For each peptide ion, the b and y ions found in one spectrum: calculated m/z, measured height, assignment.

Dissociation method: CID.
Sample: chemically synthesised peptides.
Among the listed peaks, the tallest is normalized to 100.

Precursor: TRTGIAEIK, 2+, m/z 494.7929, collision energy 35
147.11 4 y_1
258.16 2 b_2
260.20 38 y_2
300.68 1 b_6^2
359.20 1 b_3
365.20 2 b_7^2
366.22 1 y_7^2
389.24 1 y_3
416.23 1 b_4
421.74 1 b_8^2
444.27 1 y_8^2
460.28 2 y_4
529.31 3 b_5
573.36 1 y_5
600.35 7 b_6
630.38 1 y_6
729.39 100 b_7
731.43 8 y_7
842.47 27 b_8
887.53 1 y_8

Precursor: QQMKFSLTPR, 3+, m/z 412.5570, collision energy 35
136.59 2 y_2^2
175.12 4 y_1
187.11 7 y_3^2
243.66 8 y_4^2
257.12 4 b_2
272.17 48 y_2
287.17 6 y_5^2
332.17 4 b_5^2
360.71 31 y_6^2
373.22 100 y_3
375.68 5 b_6^2
388.16 4 b_3
424.75 41 y_7^2
432.23 7 b_7^2
482.75 3 b_8^2
486.30 57 y_4
490.27 37 y_8^2
516.26 4 b_4
531.28 3 b_9^2
554.30 4 y_9^2
573.34 34 y_5
663.33 1 b_5
720.40 8 y_6
750.36 1 b_6
848.50 1 y_7
863.44 1 b_7

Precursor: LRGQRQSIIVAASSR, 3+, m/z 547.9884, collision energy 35
164.11 1 b_3^2
175.10 55 y_3^2
175.12 55 y_1
210.61 3 y_4^2
228.14 2 b_4^2
246.13 2 y_5^2
262.15 4 y_2
270.19 7 b_2
306.19 24 b_5^2
327.21 3 b_3
349.18 9 y_3
352.21 1 y_7^2
370.22 8 b_6^2
413.74 10 b_7^2
420.22 27 y_4
452.27 3 y_9^2
455.27 11 b_4
470.28 19 b_8^2
491.26 84 y_5
516.30 12 y_10^2
526.82 49 b_9^2
576.35 24 b_10^2
590.33 75 y_6
594.35 10 y_11^2
611.87 27 b_11^2
647.39 48 b_12^2
658.38 5 y_12^2
686.89 100 y_13^2
690.91 23 b_13^2
703.41 57 y_7
734.42 27 b_14^2
739.43 3 b_6
816.49 10 y_8
826.46 2 b_7
903.53 10 y_9
939.55 1 b_8
1031.58 13 y_10
1052.63 1 b_9
1151.70 1 b_10
1187.69 1 y_11
1372.77 1 y_13

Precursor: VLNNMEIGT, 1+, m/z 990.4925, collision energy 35
327.20 1 b_3
419.21 1 y_4
441.25 4 b_4
550.25 3 y_5
572.29 19 b_5
664.30 3 y_6
701.33 61 b_6
778.34 8 y_7
814.41 100 b_7
871.43 58 b_8
891.42 1 y_8

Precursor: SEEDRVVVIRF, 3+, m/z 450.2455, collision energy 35
161.60 1 y_2^2
166.09 2 y_1
217.08 9 b_2
218.14 1 y_3^2
267.67 2 y_4^2
309.13 1 b_5^2
317.21 2 y_5^2
322.19 2 y_2
346.12 1 b_3
358.66 6 b_6^2
366.74 1 y_6^2
408.20 13 b_7^2
435.27 11 y_3
444.79 1 y_7^2
457.73 1 b_8^2
461.15 1 b_4
502.31 9 y_8^2
514.27 1 b_9^2
534.34 25 y_4
566.83 100 y_9^2
592.33 2 b_10^2
617.25 2 b_5
631.35 3 y_10^2
633.41 5 y_5
716.32 7 b_6
732.48 1 y_6
815.39 2 b_7
914.46 1 b_8

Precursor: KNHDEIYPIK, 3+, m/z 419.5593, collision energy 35
147.11 24 y_1
179.13 5 y_3^2
190.61 3 b_3^2
243.15 3 b_2
248.12 31 b_4^2
260.20 14 y_2
260.66 14 y_4^2
312.64 39 b_5^2
317.20 6 y_5^2
357.25 96 y_3
369.18 36 b_6^2
380.20 13 b_3
381.72 7 y_6^2
439.24 6 y_7^2
450.71 36 b_7^2
495.23 13 b_4
499.24 38 b_8^2
507.77 4 y_8^2
520.31 100 y_4
555.78 50 b_9^2
564.79 26 y_9^2
624.27 9 b_5
633.40 49 y_5
737.36 7 b_6
762.44 31 y_6
877.47 4 y_7
900.42 7 b_7
997.47 1 b_8
1014.53 1 y_8

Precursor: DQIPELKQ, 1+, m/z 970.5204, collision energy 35
275.17 1 y_2
357.18 4 b_3
388.26 11 y_3
454.23 1 b_4
517.30 1 y_4
583.27 7 b_5
614.35 100 y_5
696.36 35 b_6
727.43 11 y_6
824.45 8 b_7
855.49 20 y_7

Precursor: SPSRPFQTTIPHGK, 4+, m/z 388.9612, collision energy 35
114.40 1 y_3^3
147.11 1 y_1
171.10 1 y_3^2
184.45 1 y_5^3
185.09 13 b_2
204.13 3 y_2
214.62 1 b_4^2
218.13 1 y_6^3
219.63 23 y_4^2
251.81 1 y_7^3
263.14 1 b_5^2
272.12 1 b_3
276.17 2 y_5^2
294.50 2 y_8^3
326.69 1 y_6^2
336.68 2 b_6^2
341.19 7 y_3
343.52 2 y_9^3
375.87 5 y_10^3
377.22 13 y_7^2
400.71 7 b_7^2
428.23 7 b_4
438.25 67 y_4
441.25 3 y_8^2
450.57 1 b_12^3
451.23 47 b_8^2
456.92 100 y_12^3
469.58 4 b_13^3
489.27 52 y_13^3
501.75 21 b_9^2
514.78 3 y_9^2
525.28 1 b_5
551.33 6 y_5
558.30 5 b_10^2
563.31 2 y_10^2
641.36 1 y_11^2
652.38 4 y_6
672.35 1 b_6
684.87 1 y_12^2
753.43 4 y_7
800.40 2 b_7
881.48 1 y_8
901.45 1 b_8
1002.50 1 b_9
1028.55 1 y_9
1125.61 1 y_10

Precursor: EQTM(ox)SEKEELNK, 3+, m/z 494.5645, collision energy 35
147.11 1 y_1
187.62 1 y_3^2
252.14 1 y_4^2
258.11 2 b_2
261.16 4 y_2
316.67 1 y_5^2
359.16 1 b_3
374.24 20 y_3
380.71 26 y_6^2
425.68 1 b_7^2
445.23 7 y_7^2
488.75 73 y_8^2
490.21 1 b_8^2
503.28 16 y_4
506.19 1 b_4
554.73 1 b_9^2
562.27 39 y_9^2
593.22 1 b_5
611.27 2 b_10^2
612.79 100 y_10^2
632.33 14 y_5
668.29 2 b_11^2
676.82 1 y_11^2
722.27 1 b_6
760.42 2 y_6
850.36 1 b_7
889.46 1 y_7
976.49 1 y_8
979.40 1 b_8
1108.45 1 b_9
1123.53 1 y_9

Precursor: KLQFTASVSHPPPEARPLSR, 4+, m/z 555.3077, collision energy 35
175.12 5 y_1
188.12 1 y_3^2
210.13 1 y_5^3
236.65 1 y_4^2
242.19 5 b_2
259.16 1 b_4^2
262.15 2 y_2
309.18 1 y_8^3
309.68 1 b_5^2
341.53 8 y_9^3
345.20 1 b_6^2
350.22 100 y_6^2
367.20 1 b_10^3
370.24 2 b_3
373.88 23 y_10^3
375.24 2 y_3
388.72 1 b_7^2
399.55 1 b_11^3
414.74 3 y_7^2
419.57 10 y_11^3
438.25 3 b_8^2
448.58 5 y_12^3
463.26 11 y_8^2
464.25 6 b_13^3
472.29 20 y_4
481.60 4 y_13^3
481.77 4 b_9^2
507.27 4 b_14^3
510.61 6 y_14^3
511.79 34 y_9^2
517.31 5 b_4
534.29 19 y_15^3
550.30 1 b_10^2
560.32 54 y_10^2
567.97 12 y_16^3
582.98 6 b_16^3
598.82 4 b_11^2
615.33 3 b_17^3
628.39 2 y_5
628.85 18 y_11^2
647.35 6 b_12^2
659.68 13 y_18^3
672.36 22 y_12^2
682.04 6 b_19^3
689.40 6 b_6
695.88 4 b_13^2
697.38 72 y_19^3
699.43 6 y_6
721.90 4 y_13^2
760.40 80 b_14^2
765.41 8 y_14^2
776.43 6 b_7
800.93 7 y_15^2
828.47 1 y_7
851.46 10 y_16^2
875.50 7 b_8
922.49 1 b_17^2
924.99 14 y_17^2
925.52 14 y_8
962.53 14 b_9
1022.55 1 b_19^2
1022.57 1 y_9
1045.56 1 y_19^2
1099.59 8 b_10
1119.63 1 y_10
1196.64 1 b_11

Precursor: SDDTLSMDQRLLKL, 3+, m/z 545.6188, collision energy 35
187.14 4 y_3^2
203.07 23 b_2
260.20 10 y_2
318.09 16 b_3
321.74 1 y_5^2
373.28 7 y_3
385.77 25 y_6^2
419.14 20 b_4
443.28 23 y_7^2
486.36 10 y_4
508.80 34 y_8^2
532.22 49 b_5
552.32 40 y_9^2
575.25 3 b_10^2
608.86 100 y_10^2
619.26 8 b_6
631.79 8 b_11^2
642.47 4 y_5
659.38 83 y_11^2
688.33 9 b_12^2
750.30 3 b_7
770.52 6 y_6
865.32 6 b_8
885.55 2 y_7
993.38 1 b_9
1103.62 1 y_9
1149.48 1 b_10
1262.57 1 b_11
1375.65 1 b_12